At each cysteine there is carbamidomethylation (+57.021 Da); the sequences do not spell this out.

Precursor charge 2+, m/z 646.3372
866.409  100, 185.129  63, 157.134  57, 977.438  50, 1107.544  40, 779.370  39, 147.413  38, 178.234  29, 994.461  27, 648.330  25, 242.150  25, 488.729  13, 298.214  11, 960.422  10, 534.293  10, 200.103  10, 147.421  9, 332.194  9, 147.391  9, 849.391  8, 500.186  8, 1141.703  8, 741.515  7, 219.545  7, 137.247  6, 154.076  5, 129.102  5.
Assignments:
mz,ion
866.409,y8
185.129,b2
157.134,a2
977.438,y9-NH3
1107.544,y10
779.370,y7
994.461,y9
648.330,y6
242.150,int LQ
488.729,y9-H2O++
298.214,b3
534.293,y5
332.194,y3
849.391,y8-NH3
129.102,y1-H2O
Candidate sequences: {"AILQSMNTTQGK": "99%"}
Modifications: none; Formula: C53H94N16O19S; Calculated mass: 1290.6602 Da; Precursor mass error: -0.3 ppm; Bonds covered: 7 of 11; Measured neutral mass: 1290.660 Da; Stretches of unproven order: A1-I2, Q10-K12

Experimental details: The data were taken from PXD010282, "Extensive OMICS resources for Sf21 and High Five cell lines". The study's record names Spodoptera frugiperda and Trichoplusia ni. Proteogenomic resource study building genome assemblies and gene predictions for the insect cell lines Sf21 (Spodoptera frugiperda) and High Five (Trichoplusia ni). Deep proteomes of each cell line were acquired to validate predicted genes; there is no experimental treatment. Proteins were subjected to digestion with trypsin. Multiply charged fragments may be listed at their singly charged m/z, since the data were charge-deconvoluted.